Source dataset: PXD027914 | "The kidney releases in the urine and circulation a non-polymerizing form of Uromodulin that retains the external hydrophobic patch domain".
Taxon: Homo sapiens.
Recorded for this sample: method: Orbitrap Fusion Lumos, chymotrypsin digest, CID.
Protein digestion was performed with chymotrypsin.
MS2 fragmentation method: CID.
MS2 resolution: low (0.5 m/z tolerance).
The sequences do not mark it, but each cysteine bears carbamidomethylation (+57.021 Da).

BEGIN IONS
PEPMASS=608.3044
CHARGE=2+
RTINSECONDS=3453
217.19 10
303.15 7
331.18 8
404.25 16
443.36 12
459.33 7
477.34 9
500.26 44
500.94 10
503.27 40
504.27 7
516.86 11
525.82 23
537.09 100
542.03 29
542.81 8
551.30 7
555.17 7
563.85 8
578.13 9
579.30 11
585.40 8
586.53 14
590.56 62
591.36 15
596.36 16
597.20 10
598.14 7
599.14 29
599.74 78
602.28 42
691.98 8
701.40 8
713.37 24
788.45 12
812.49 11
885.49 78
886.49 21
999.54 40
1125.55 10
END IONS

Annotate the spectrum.
b2 = 217.19, b3 = 331.18, y3 = 404.25, y8^2+ = 443.36, y9^2+ = 500.26, y4 = 503.27, y4 isotope = 504.27, b10^2+ = 525.82, b6-18 = 596.36, p-18^2+ = 599.74, y5 = 602.28, y6 = 701.40, b7 = 713.37, y7 = 788.45, b8 = 812.49, y8 = 885.49, y8 isotope = 886.49, y9 = 999.54

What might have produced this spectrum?
TDNPSVVVTHF (confidence 99%)